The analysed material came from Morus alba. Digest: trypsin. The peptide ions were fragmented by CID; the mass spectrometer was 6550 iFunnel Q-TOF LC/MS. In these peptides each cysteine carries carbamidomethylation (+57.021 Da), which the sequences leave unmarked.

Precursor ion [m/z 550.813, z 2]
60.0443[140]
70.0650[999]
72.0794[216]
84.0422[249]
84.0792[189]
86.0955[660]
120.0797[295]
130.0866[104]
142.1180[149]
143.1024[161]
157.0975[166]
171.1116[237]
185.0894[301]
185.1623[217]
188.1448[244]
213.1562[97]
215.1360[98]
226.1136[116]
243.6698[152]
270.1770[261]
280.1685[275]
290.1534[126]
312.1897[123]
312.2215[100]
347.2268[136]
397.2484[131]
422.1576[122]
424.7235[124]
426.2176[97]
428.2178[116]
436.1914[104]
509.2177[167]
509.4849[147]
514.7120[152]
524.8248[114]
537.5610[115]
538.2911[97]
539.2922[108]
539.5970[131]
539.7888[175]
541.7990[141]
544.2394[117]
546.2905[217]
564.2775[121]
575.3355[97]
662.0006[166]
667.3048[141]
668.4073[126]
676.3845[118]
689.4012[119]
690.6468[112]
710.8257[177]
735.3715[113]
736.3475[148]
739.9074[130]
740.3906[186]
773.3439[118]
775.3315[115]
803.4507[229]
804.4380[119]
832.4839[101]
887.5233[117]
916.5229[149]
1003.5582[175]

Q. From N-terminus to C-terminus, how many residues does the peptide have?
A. 10 residues.

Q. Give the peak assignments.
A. 60.0443: immonium S | 70.0650: immonium P | 72.0794: immonium V | 84.0792: immonium K-NH3 | 86.0955: immonium L/I | 130.0866: y1-NH3 | 157.0975: a2 | 185.0894: b2 | 270.1770: a3 | 280.1685: b3-H2O | 347.2268: y3 | 397.2484: b4 | 541.7990: p-H2O++ | 575.3355: y5 | 803.4507: y7 | 916.5229: y8 | 1003.5582: y9

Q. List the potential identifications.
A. {"PSIVELDSLK": "confident, 99%"}

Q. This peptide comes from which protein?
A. UTP--glucose-1-phosphate uridylyltransferase (L484_007784, W9S3E1, Morus notabilis), residues 422 to 431.